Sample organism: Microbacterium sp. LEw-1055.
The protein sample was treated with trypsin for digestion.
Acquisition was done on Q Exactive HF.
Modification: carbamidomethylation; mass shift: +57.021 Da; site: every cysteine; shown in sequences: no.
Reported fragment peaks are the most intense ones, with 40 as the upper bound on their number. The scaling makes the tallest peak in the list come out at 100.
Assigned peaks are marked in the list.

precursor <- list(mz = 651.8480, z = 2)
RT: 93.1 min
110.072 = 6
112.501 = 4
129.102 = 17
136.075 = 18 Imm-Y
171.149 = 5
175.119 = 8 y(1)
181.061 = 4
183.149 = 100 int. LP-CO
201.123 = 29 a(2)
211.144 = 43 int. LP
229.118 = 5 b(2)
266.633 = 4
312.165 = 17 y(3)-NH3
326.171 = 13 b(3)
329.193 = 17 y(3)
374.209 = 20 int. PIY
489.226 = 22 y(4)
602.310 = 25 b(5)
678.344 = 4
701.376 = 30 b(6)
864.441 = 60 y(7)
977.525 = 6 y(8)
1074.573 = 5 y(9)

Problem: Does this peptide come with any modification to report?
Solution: None.

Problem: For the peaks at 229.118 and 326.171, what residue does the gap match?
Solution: The gap comes to 97.053. The residue that fits is proline (P), residue mass 97.053.

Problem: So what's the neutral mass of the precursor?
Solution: With 1.00728 as the proton mass, (m/z − 1.00728) × 2 = 1301.681 Da.

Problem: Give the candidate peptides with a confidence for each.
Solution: DLPIYVLCPGR - high

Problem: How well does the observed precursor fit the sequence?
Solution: We calculate m/z 651.8474, so the error is +1.0 ppm.